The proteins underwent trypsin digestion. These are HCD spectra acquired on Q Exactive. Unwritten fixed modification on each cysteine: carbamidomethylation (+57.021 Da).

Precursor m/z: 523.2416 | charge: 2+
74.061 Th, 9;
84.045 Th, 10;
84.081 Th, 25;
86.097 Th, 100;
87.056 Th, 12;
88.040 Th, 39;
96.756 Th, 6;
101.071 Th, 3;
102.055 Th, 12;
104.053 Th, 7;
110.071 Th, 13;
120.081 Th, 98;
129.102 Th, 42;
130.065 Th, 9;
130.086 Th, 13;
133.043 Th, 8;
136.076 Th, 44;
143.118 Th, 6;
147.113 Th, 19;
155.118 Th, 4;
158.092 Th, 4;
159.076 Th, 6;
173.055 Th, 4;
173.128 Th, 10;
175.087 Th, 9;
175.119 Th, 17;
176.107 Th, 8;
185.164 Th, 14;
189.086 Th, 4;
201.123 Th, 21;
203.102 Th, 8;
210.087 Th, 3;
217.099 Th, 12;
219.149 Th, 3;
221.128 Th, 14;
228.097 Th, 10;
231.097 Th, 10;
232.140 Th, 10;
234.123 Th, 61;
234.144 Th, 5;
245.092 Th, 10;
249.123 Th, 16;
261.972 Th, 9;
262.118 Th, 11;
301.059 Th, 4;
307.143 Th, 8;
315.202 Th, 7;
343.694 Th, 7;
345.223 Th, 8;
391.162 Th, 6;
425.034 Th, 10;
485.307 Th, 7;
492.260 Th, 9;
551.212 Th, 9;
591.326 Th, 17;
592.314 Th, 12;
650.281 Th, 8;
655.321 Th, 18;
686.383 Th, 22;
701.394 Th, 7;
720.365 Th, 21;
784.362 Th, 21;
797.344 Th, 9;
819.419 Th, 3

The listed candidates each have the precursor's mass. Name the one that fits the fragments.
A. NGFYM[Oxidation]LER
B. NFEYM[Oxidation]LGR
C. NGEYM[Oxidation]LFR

B: NFEYM[Oxidation]LGR.

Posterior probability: 0.99
Interpreted peaks: [(84.045, "imm E-H2O"), (86.097, "imm L/I"), (87.056, "a1"), (102.055, "imm E"), (104.053, "imm M"), (120.081, "imm F"), (136.076, "imm Y"), (158.092, "y1-NH3"), (175.119, "y1"), (232.140, "y2"), (234.123, "a2"), (245.092, "b2-NH3"), (262.118, "b2"), (345.223, "y3"), (391.162, "b3"), (492.260, "y4"), (591.326, "y5-CH4SO"), (655.321, "y5"), (720.365, "y6-CH4SO"), (784.362, "y6")]